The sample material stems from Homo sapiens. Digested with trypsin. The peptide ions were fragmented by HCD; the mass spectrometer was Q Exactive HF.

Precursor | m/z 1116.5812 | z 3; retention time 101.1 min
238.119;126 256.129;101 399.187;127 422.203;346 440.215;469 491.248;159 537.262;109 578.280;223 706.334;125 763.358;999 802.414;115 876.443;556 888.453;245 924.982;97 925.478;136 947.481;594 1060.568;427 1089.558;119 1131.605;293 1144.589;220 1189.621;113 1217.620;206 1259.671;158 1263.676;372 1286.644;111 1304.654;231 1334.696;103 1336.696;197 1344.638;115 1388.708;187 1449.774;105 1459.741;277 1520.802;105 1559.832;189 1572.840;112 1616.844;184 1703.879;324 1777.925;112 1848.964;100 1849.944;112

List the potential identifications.
PSPSAPPPASSLQSPLNFLAEQALALGQSSQEK
Est. probability: 99%

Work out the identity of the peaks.
internal PSA-H2O (238.119), internal PSA (256.129), b_5-H2O+ (422.203), b_5+ (440.215), y_4+ (491.248), b_6+ (537.262), y_5+ (578.280), y_6+ (706.334), y_7+ (763.358), b_9+ (802.414), y_8+ (876.443), y_9+ (947.481), y_10+ (1060.568), b_12+ (1089.558), y_11+ (1131.605), a_13+ (1189.621), b_13+ (1217.620), y_12+ (1259.671), b_14-H2O+ (1286.644), b_14+ (1304.654), y_13+ (1388.708), y_14+ (1459.741), y_15+ (1572.840), y_32-H2O++ (1616.844)